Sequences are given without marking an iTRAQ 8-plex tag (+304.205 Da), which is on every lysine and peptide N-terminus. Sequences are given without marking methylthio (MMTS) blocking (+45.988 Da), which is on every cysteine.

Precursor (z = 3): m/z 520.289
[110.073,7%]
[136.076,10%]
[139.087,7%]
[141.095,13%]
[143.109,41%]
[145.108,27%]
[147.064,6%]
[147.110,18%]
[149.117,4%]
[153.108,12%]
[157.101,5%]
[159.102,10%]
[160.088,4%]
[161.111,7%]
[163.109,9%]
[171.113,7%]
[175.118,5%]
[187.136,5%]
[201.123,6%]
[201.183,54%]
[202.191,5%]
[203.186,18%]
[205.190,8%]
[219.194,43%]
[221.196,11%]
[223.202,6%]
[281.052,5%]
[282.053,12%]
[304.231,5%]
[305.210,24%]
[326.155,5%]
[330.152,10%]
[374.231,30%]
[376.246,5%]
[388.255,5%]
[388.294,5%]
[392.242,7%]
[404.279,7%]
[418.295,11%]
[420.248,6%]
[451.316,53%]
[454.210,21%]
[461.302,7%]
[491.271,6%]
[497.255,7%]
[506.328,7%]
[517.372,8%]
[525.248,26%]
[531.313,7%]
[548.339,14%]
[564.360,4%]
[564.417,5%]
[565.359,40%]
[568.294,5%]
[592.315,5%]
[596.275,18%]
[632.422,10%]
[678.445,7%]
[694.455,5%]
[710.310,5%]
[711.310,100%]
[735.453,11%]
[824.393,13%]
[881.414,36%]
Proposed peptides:
1. CAADLGLNK | 99%
Elemental formula: C52[13C]14H115N17[15N]2O19S2
Explained intensity: 41%
Cleavages seen: 8 of 8
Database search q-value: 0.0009
Taxon: Homo sapiens
Order not shown by the fragments: none
Labelled peaks:
| m/z | ion |
|---|---|
| 305.210 | intact tag |
| 451.316 | y1 |
| 454.210 | b1 |
| 497.255 | a2 |
| 525.248 | b2 |
| 548.339 | y2-17 |
| 565.359 | y2 |
| 568.294 | a3 |
| 596.275 | b3 |
| 678.445 | y3 |
| 711.310 | b4 |
| 735.453 | y4 |
| 824.393 | b5 |
| 881.414 | b6 |

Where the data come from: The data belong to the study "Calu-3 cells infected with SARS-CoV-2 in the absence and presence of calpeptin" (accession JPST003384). Sample from Homo sapiens. Recorded for this sample: strain: Calu-3; material: cells. For digestion, trypsin was used. Spectra were acquired on TripleTOF 5600.